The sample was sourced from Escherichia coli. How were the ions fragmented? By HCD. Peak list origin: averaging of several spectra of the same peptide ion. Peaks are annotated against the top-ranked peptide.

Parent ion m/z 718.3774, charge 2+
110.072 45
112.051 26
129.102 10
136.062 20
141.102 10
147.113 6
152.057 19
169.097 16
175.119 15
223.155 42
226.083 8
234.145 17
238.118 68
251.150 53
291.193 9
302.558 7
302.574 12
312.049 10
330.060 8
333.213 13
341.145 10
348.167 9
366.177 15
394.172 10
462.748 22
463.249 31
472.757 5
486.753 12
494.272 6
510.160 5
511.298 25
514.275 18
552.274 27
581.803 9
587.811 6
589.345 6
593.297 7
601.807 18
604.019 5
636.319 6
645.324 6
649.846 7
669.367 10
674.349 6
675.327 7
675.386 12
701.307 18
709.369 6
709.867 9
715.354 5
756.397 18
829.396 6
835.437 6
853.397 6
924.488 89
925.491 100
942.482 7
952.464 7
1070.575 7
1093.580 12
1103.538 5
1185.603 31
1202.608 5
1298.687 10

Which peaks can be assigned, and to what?
| m/z | ion |
|---|---|
| 147.113 | y1 |
| 234.145 | y2 |
| 333.213 | y3 |
| 715.354 | y6 |
| 829.396 | y7 |
| 942.482 | y8 |
| 1070.575 | y9 |
| 1185.603 | y10 |
| 1298.687 | y11 |
| 649.846 | y11(2+) |
| 251.150 | b2 |
| 366.177 | b3 |
| 494.272 | b4 |
| 835.437 | b7 |
| 486.753 | b8(2+) |
| 1103.538 | b9 |
| 552.274 | b9(2+) |
| 1202.608 | b10 |
| 601.807 | b10(2+) |
| 645.324 | b11(2+) |
| 129.102 | y1-H2O |
| 348.167 | b3-H2O |
| 589.345 | b5-H2O |
| 636.319 | b11-H2O(2+) |
| 223.155 | a2 |
| 709.369 | prec-H2O(2+) |
| 709.867 | prec-NH3(2+) |
| 110.072 | Imm-H |

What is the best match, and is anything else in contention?
HLDKLNNHMVSK
Reliability: confident

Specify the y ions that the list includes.
y1, y2, y3, y6, y7, y8, y9, y10 and y11.

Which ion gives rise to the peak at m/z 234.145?
That peak, m/z 234.145, is y2: the last 2 residues (SK), charge 1+.

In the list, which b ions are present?
b2, b3, b4, b7, b8, b9, b10 and b11.